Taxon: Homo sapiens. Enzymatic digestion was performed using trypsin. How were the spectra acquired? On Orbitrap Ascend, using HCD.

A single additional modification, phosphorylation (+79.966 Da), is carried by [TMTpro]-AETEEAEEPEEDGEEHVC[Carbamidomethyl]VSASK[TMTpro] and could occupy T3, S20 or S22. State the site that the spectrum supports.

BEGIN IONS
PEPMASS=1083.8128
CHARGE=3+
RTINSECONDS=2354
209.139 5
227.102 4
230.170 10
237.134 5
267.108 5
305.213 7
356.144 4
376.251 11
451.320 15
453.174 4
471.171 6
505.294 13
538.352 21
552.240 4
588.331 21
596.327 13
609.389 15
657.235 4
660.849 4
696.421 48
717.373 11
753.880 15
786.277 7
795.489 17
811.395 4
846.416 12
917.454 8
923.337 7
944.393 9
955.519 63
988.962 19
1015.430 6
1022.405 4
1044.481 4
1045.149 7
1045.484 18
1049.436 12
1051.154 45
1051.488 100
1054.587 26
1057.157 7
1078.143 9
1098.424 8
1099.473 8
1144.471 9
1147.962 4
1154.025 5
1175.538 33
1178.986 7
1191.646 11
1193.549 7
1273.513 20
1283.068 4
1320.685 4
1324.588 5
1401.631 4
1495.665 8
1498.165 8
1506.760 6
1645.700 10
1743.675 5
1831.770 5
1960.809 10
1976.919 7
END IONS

Result: site T3, [TMTpro]-AET[Phospho]EEAEEPEEDGEEHVC[Carbamidomethyl]VSASK[TMTpro]. Take y_4 at 696.421, y_6 at 955.519 and y_7 at 1054.587: this evidence fits T3 and not S20. Placement on T3 fits y_4 at 696.421, y_6 at 955.519 and y_7 at 1054.587; placement on S22 does not.

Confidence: firm
Peaks accounted for: 451.32: y_1 | 538.35: y_2 | 609.39: y_3 | 696.42: y_4 | 795.49: y_5 | 955.52: y_6 | 1054.59: y_7 | 1191.65: y_8 | 596.33: y_8²⁺ | 1320.69: y_9 | 660.85: y_9²⁺ | 1506.76: y_11 | 753.88: y_11²⁺ | 811.40: y_12²⁺ | 1976.92: y_15 | 988.96: y_15²⁺ | 376.25: b_1 | 505.29: b_2 | 944.39: b_5 | 1015.43: b_6 | 1144.47: b_7 | 1273.51: b_8 | 1743.68: b_12 | 1098.42: b_16²⁺ | 1147.96: b_17²⁺ | 1044.48: y_16-H2O²⁺ | 588.33: b_3-H3PO4 | 717.37: b_4-H3PO4 | 846.42: b_5-H3PO4 | 917.45: b_6-H3PO4 | 1175.54: b_8-H3PO4 | 1401.63: b_10-H3PO4 | 1645.70: b_12-H3PO4 | 1831.77: b_14-H3PO4 | 1960.81: b_15-H3PO4 | 1049.44: b_16-H3PO4²⁺ | 1178.99: b_18-H3PO4²⁺ | 1051.15: precursor-H3PO4³⁺ | 1078.14: precursor-NH3³⁺ | 209.14: int HV-CO | 227.10: int EP | 237.13: int HV | 267.11: int EH | 356.14: int EEP | 453.17: int GEEH | 471.17: int PEED | 657.24: int PEEDGE | 305.21: intact tag | 1051.49: precursor-H3PO4³⁺+i